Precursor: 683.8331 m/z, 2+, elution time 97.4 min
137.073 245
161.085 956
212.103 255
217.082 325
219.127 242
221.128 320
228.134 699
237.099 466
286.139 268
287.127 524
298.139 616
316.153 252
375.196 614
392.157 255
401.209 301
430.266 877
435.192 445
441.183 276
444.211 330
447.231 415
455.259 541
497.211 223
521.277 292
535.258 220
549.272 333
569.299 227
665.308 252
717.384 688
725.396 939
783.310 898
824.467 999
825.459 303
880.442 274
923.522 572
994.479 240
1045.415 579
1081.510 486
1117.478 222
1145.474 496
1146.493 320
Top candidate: DGLSNYSEAPSVK
Match confidence: strong, 90%
Chemical formula: C58H91N15O23
Precursor error: +7.6 ppm
Share of listed intensity explained: 16%
Cleavages seen: 5 of 12
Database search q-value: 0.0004
Order taken from the database: D1-L3, S7-A9, P10-K13
Peaks accounted for:
- b3+, 286.139
- y4+, 430.266
- y7+, 717.384
- y8+, 880.442
- y9+, 994.479
- y10+, 1081.510
Looks chimeric with: DTVQVVGVNPNPK (2+), giving b2+ 217.082, b3+ 316.153, b4+ 444.211, y4+ 455.259, y7+ 725.396, y8+ 824.467

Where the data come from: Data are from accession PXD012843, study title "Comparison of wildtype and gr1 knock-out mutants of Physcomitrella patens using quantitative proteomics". The sample was prepared from Physcomitrium patens. Peptides were produced with trypsin as the protease. The peptide ions were fragmented by HCD; the mass spectrometer was Q Exactive.